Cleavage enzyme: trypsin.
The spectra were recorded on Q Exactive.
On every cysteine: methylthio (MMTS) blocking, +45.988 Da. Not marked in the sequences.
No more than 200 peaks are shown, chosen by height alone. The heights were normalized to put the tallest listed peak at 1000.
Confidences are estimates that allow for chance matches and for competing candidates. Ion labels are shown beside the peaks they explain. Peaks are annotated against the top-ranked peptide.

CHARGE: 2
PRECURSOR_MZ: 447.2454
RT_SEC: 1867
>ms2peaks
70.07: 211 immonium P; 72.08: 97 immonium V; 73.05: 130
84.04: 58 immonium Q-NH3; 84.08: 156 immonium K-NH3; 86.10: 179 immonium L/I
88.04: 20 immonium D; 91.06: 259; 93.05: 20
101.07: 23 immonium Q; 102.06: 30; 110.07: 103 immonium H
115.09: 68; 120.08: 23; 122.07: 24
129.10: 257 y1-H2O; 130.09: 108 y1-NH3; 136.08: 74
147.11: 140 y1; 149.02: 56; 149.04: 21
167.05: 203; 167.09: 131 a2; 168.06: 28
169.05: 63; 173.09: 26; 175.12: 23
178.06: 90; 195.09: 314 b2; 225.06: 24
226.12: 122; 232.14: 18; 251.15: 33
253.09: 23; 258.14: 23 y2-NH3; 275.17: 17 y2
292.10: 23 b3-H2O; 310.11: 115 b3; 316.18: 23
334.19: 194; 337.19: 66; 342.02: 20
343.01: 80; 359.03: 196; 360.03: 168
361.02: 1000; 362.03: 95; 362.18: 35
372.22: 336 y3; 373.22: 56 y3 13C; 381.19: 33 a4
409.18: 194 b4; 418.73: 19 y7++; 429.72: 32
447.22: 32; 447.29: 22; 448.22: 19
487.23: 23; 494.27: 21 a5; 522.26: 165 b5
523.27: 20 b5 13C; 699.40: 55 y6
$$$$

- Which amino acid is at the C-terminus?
  Lysine (K)

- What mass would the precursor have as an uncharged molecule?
  892.476 Da, the result of (m/z minus 1.00728) times 2.

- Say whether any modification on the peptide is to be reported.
  No reportable modification.

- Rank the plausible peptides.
  GHDVIPQK
Confidence in the match: near certain, 99%

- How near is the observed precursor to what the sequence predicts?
  The calculated m/z is 447.2456, so the error is -0.5 ppm.

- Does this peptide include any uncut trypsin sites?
  Zero.

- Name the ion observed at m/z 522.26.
  The signal at m/z 522.26 is annotated b5: the first 5 residues (GHDVI), charge 1+.